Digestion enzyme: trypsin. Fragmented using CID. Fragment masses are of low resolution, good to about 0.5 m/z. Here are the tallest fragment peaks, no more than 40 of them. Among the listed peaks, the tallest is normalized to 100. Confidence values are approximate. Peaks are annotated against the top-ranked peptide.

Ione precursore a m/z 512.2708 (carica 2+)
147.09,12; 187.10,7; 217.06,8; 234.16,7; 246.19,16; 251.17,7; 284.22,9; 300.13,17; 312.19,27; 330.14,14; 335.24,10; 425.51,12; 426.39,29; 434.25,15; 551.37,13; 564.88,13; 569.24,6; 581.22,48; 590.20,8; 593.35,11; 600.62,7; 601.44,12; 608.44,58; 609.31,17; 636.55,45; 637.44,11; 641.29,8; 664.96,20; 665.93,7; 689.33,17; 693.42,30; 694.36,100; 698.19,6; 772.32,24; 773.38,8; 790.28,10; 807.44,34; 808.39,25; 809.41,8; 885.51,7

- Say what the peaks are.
  - y1, 147.09
- y2, 234.16
- y3, 335.24
- y4, 434.25
- y5, 581.22
- y6, 694.36
- y7, 807.44
- b2, 217.06
- b3, 330.14
- b5, 590.20
- b6, 689.33
- b3-H2O, 312.19
- b7-H2O, 772.32
- b7-H2O isotope, 773.38

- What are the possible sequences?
  DTILM(+15.99)VTSK
Conf.: 0.99
Close rivals: none

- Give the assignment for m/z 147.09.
  m/z 147.09, ion y1, the last residue (K), charge 1+.

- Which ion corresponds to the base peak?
  What appears at m/z 694.36 is y6, namely the last 6 residues (LMVTSK), charge 1+.

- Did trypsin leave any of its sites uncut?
  No, none.